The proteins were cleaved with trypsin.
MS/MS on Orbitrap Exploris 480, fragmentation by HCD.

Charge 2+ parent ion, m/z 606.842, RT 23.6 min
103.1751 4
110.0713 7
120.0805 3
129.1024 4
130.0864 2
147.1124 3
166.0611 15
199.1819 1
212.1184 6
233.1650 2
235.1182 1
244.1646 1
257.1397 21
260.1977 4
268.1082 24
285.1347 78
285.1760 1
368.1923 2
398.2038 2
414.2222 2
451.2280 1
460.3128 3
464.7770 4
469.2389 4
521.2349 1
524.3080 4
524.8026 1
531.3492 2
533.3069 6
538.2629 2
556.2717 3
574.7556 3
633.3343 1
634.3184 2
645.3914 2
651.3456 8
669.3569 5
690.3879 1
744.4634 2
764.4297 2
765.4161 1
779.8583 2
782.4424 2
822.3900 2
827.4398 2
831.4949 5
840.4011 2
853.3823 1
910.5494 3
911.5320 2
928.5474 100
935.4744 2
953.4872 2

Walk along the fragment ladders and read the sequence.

The precursor is at m/z 606.842, its charge is 2+, and its neutral mass is 1211.669 Da.

y-ion ladder, read starting at the C-terminus, from H2O plus a proton (19.018):
y1 147.1124: +128.0946 = K
y2 260.1977: +113.0853 = L/I
y4 460.3128: +200.1151 = a gap, perhaps L/I + S, or T + V
y5 531.3492: +71.0364 = A
y6 645.3914: +114.0422 = N
y7 744.4634: +99.0720 = V
y8 831.4949: +87.0315 = S
y9 928.5474: +97.0525 = P
Whole peptide (MH+) minus the last y ion: 284.13 = a gap, perhaps F + H

b series read N-terminus first; origin at a proton (1.007):
b2 285.1347: +284.1274 = a gap, perhaps F + H
b ion 840.4011: +555.2664 = a gap (residues unknown)
b ion 953.4872: +113.0861 = L/I
MH+ less water exceeds the last b ion by 241.18, corresponding to a gap, perhaps K + L/I

Given the precursor mass, the b ion at 840.4011 and the y ion at 460.3128 break bonds that are 87.03 apart: S

Together the steps give [gap 284.1274]PSVNASLLK, with each open stretch written as its mass. Mass does not tell L from I, so L stands for either.

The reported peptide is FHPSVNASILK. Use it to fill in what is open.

The gap of 284.1274 is FH, calculated 284.127.
Total: 1211.666 Da calculated, 1211.669 Da from the precursor.

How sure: 99%
Explained peaks:
m/z 928.5474: y9
m/z 285.1347: b2
m/z 257.1397: a2
m/z 110.0713: H immonium
m/z 533.3069: y10++
m/z 831.4949: y8
m/z 464.7770: y9++
m/z 129.1024: y1-H2O
m/z 469.2389: internal PSVNA
m/z 260.1977: y2
m/z 556.2717: internal PSVNAS
m/z 120.0805: F immonium
m/z 460.3128: y4
m/z 147.1124: y1
m/z 645.3914: y6
m/z 744.4634: y7
m/z 822.3900: b8-H2O
m/z 398.2038: internal PSVN
m/z 935.4744: b9-H2O
m/z 531.3492: y5
m/z 840.4011: b8
m/z 953.4872: b9
m/z 130.0864: y1-NH3
m/z 235.1182: internal HP